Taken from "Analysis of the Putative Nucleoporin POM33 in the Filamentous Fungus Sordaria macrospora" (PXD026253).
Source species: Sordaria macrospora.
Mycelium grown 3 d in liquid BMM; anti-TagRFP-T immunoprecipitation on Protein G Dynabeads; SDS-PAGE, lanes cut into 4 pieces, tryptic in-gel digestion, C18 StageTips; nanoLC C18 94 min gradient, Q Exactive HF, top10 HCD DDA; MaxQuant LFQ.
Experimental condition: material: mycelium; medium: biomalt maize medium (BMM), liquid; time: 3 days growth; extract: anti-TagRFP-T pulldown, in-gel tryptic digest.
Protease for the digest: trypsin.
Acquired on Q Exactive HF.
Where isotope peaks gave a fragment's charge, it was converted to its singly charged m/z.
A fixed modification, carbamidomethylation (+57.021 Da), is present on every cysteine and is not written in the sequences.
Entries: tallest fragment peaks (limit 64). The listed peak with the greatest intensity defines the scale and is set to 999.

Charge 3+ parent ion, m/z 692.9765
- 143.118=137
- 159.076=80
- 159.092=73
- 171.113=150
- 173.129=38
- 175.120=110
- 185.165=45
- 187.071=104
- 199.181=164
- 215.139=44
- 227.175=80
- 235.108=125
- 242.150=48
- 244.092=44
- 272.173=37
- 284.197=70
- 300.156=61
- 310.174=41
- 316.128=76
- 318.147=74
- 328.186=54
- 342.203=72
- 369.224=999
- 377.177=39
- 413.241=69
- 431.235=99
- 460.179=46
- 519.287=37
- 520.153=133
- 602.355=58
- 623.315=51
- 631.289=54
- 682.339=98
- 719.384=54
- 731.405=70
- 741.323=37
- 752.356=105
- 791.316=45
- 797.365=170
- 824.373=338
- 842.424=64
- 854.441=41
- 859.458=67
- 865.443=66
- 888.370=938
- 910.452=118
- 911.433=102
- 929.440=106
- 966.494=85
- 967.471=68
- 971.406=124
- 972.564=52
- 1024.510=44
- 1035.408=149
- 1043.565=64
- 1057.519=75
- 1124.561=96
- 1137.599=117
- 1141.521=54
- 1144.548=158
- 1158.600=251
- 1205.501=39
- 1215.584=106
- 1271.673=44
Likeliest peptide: GEGSWEILGIM[Oxidation]PCM[Oxidation]DPPR (confidence 99%)
Monoisotopic mass: 2075.9115 Da; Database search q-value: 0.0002; Protein match: Plasma membrane ATPase (SMACR_02399, A0A8S8ZI81); Position in protein: 522-539; Species: Sordaria macrospora; Residues the ladder does not order: G1-E2, S4-L8, M14-D15
Peaks accounted for:
ion	m/z
int(LG-28)	143.118
a2	159.076
imm W	159.092
int(LG)	171.113
y1	175.120
b2	187.071
int(IL-28)	199.181
int(IL)	227.175
b3	244.092
y2	272.173
int(ILG)	284.197
int(WE)	316.128
int(GIM[Oxidation])	318.147
y3	369.224
int(EILG)	413.241
int(LGIM[Oxidation])	431.235
int(EGSW)	460.179
int(PCM[Oxidation]D)	520.153
y5	631.289
b7-18	741.323
y6	791.316
y7-64	824.373
y7	888.370
b9-18	911.433
b9	929.440
y8-64	971.406
b10-18	1024.510
y8	1035.408
y10-64	1141.521
y10	1205.501